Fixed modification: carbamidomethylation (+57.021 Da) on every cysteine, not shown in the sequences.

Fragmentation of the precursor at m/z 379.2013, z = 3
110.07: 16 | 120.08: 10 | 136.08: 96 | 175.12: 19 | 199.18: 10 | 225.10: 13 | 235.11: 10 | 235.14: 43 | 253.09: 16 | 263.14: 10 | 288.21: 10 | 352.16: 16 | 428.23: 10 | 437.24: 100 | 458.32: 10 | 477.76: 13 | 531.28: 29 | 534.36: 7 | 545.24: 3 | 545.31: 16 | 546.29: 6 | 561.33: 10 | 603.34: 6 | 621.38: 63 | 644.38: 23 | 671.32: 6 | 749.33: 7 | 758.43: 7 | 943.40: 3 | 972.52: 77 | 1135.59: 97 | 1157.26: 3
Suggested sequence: YVDHSFVLR - almost certain, 99%
Mods: none; Molecular formula: C53H78N14O14; Calculated monoisotopic mass: 1134.5822 Da; Error: -0.1 ppm; Bond coverage: 6 of 8; Species: Cicer arietinum; Measured neutral mass: 1134.582 Da; Order taken from the database: S5-F6, V7-L8
Peak assignments: 110.07 [imm. H], 136.08 [imm. Y], 175.12 [y1], 225.10 [internal-HS], 235.14 [a2], 253.09 [internal-DH], 263.14 [b2], 352.16 [internal-VDH], 428.23 [y7-H2O^2], 437.24 [y7^2], 477.76 [y8-H2O^2], 621.38 [y5], 749.33 [b6], 758.43 [y6], 972.52 [y8], 1135.59 [p]

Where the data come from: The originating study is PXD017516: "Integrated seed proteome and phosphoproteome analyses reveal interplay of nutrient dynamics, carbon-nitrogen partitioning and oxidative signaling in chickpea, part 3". Sample organism: Cicer arietinum. Enzymatic digestion was performed using trypsin. What were the spectra measured on? TripleTOF 6600.